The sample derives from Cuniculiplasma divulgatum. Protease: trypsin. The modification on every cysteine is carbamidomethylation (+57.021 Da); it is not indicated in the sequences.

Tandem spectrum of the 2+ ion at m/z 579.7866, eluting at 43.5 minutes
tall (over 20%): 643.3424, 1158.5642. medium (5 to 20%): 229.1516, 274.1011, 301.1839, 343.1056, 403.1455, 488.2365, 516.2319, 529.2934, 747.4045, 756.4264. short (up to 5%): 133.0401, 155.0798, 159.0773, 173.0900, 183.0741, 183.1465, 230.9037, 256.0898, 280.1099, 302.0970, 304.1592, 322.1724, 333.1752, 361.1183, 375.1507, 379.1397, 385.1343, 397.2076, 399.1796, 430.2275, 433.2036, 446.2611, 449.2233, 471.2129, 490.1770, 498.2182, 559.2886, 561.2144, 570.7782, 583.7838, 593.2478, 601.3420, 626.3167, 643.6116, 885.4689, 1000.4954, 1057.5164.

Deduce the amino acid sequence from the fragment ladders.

Precursor m/z 579.7866, charge 2+, neutral mass 1157.559 Da.

Reading from the C-terminal end, the y series starts at water plus a proton (19.018):
y2 304.1592: +285.1414 = a gap, perhaps E + R, or V + W
y3 433.2036: +129.0444 = E
y5 643.3424: +210.1388 = a gap, perhaps L/I + P
y6 756.4264: +113.0840 = L/I
y7 885.4689: +129.0425 = E
y8 1000.4954: +115.0265 = D
y9 1057.5164: +57.0210 = G
Mass difference, last y ion to MH+: 101.05 = T

Beginning at a proton (1.007), read the b ions from the N-terminus:
b2 159.0773: +158.0700 = a gap, perhaps A + S, or G + T
b3 274.1011: +115.0238 = D
b4 403.1455: +129.0444 = E
b5 516.2319: +113.0864 = L/I

The steps fix TGDEL<210.1388>E<285.1414>, where a mass stands for residues that they leave open. L = Leu or Ile.

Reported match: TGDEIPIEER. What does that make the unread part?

Gap 210.1388 -> PI (210.137)
Gap 285.1414 -> ER (285.144)
Whole peptide: calculated 1157.556 Da, measured 1157.559.

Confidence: 0.99
Identified fragments: b2 159.0773 | b3-H2O 256.0898 | b3 274.1011 | int(GDE) 302.0970 | y2 304.1592 | y5++ 322.1724 | a4 375.1507 | b4-H2O 385.1343 | b4 403.1455 | y3 433.2036 | a5 488.2365 | b5-H2O 498.2182 | b5 516.2319 | precursor-H2O++ 570.7782 | y5-NH3 626.3167 | y5 643.3424 | y6 756.4264 | y7 885.4689 | y8 1000.4954 | y9 1057.5164 | precursor 1158.5642